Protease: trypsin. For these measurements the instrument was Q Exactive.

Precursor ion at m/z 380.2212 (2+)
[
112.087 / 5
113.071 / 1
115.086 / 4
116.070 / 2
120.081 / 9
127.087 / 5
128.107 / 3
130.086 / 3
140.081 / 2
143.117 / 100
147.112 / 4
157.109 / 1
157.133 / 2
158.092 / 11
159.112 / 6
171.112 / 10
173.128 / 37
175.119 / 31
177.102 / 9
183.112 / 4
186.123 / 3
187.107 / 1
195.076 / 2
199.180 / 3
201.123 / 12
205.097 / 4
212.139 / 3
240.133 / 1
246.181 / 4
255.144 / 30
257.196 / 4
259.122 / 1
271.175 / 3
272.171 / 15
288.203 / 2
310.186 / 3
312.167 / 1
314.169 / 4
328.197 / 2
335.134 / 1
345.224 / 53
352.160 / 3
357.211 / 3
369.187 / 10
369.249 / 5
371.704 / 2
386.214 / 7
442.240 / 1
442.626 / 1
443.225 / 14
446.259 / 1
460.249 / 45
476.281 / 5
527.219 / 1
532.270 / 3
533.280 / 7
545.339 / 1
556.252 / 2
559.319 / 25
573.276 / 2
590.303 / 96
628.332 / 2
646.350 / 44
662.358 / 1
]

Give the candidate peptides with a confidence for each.
ISVGIDR
Estimated confidence: 98%
Runners-up: none in contention

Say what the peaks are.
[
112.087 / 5 imm. R-NH3
113.071 / 1 n/a
115.086 / 4 n/a
116.070 / 2 n/a
120.081 / 9 n/a
127.087 / 5 n/a
128.107 / 3 n/a
130.086 / 3 n/a
140.081 / 2 n/a
143.117 / 100 n/a
147.112 / 4 n/a
157.109 / 1 y1-H2O
157.133 / 2 n/a
158.092 / 11 y1-NH3
159.112 / 6 n/a
171.112 / 10 n/a
173.128 / 37 a2
175.119 / 31 y1
177.102 / 9 n/a
183.112 / 4 b2-H2O
186.123 / 3 n/a
187.107 / 1 n/a
195.076 / 2 n/a
199.180 / 3 n/a
201.123 / 12 b2
205.097 / 4 n/a
212.139 / 3 n/a
240.133 / 1 n/a
246.181 / 4 n/a
255.144 / 30 n/a
257.196 / 4 n/a
259.122 / 1 n/a
271.175 / 3 n/a
272.171 / 15 n/a
288.203 / 2 n/a
310.186 / 3 n/a
312.167 / 1 n/a
314.169 / 4 n/a
328.197 / 2 n/a
335.134 / 1 n/a
345.224 / 53 n/a
352.160 / 3 n/a
357.211 / 3 b4
369.187 / 10 n/a
369.249 / 5 n/a
371.704 / 2 parent-NH3(2+)
386.214 / 7 n/a
442.240 / 1 y4-H2O
442.626 / 1 n/a
443.225 / 14 y4-NH3
446.259 / 1 n/a
460.249 / 45 y4
476.281 / 5 n/a
527.219 / 1 n/a
532.270 / 3 n/a
533.280 / 7 n/a
545.339 / 1 n/a
556.252 / 2 n/a
559.319 / 25 y5
573.276 / 2 n/a
590.303 / 96 n/a
628.332 / 2 n/a
646.350 / 44 y6
662.358 / 1 n/a
]

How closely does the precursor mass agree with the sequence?
Since the calculated m/z is 380.2216, the error works out to -1.1 ppm.

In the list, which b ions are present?
b2 and b4.

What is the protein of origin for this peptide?
Uncharacterized protein (SAMN04487775_104226, A0A1I3KDT0, Treponema bryantii), residues 77 to 83.